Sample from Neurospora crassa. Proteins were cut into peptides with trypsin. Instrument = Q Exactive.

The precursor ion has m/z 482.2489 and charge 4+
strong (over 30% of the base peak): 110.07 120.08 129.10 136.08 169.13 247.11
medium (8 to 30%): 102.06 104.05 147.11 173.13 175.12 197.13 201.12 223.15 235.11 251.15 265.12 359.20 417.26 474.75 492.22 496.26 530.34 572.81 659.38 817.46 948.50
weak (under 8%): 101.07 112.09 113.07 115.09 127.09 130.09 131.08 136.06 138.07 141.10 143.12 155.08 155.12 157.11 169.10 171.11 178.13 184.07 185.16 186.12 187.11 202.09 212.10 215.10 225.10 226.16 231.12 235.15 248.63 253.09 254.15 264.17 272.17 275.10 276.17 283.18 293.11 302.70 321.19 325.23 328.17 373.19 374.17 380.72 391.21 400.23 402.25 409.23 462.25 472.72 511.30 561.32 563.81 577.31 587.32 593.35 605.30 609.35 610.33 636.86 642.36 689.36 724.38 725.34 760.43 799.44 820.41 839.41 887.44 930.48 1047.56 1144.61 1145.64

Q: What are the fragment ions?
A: 147.11 [y1], 417.26 [y3], 530.34 [y4], 659.38 [y5], 760.43 [y6], 380.72 [y6^2], 254.15 [y6^3], 817.46 [y7], 409.23 [y7^2], 948.50 [y8], 474.75 [y8^2], 1047.56 [y9], 1144.61 [y10], 572.81 [y10^2], 636.86 [y11^2], 293.11 [b2], 129.10 [y1-H2O], 130.09 [y1-NH3], 400.23 [y3-NH3], 642.36 [y5-NH3], 321.19 [y5-H2O^2], 799.44 [y7-H2O], 930.48 [y8-H2O], 563.81 [y10-H2O^2], 275.10 [b2-H2O], 374.17 [b3-H2O], 102.06 [a1], 265.12 [a2], 325.23 [int(KPV)], 328.17 [int(PVM)], 104.05 [M immonium], 112.09 [R-NH3 immonium], 120.08 [F immonium], 136.08 [Y immonium]

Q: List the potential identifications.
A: EYVDFKPVMGTELNRK (prob. 0.99)

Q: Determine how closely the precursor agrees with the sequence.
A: Error in ppm: -2.7 (calculated m/z 482.2502).

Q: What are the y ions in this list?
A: y1, y3, y4, y5, y6, y7, y8, y9, y10 and y11.